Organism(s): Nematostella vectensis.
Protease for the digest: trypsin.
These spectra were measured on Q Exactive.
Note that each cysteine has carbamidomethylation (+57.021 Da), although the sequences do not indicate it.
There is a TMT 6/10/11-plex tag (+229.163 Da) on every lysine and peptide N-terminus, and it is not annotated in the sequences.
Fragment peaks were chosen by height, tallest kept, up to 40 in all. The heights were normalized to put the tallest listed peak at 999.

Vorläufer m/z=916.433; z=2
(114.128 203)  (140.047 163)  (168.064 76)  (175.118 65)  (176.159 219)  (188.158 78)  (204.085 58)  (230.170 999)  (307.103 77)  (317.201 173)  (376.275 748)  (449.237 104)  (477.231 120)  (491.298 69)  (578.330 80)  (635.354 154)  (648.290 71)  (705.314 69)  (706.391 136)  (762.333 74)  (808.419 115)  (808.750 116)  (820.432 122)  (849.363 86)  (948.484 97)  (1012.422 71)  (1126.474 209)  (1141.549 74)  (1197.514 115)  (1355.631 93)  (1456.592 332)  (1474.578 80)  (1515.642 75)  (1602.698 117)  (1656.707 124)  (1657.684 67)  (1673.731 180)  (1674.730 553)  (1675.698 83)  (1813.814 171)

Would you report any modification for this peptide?
None.

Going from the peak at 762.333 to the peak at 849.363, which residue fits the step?
The step is 87.030; serine (S) has residue mass 87.032 and matches it.

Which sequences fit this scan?
SCGGGGGSYNAGSDK
Conf.: confident, 99%

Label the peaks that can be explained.
y1 376.275, y2 491.298, y3 578.330, y4 635.354, y5 706.391, y6 820.432, y13 1355.631, y14 1515.642, b1 317.201, b2 477.231, b5 648.290, b6 705.314, b7 762.333, b8 849.363, b9 1012.422, b10 1126.474, b11 1197.514, b14 1456.592, a2 449.237, whole tag 230.170

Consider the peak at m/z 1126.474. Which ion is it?
The m/z 1126.474 peak is b10, meaning the first 10 residues (SCGGGGGSYN), charge 1+.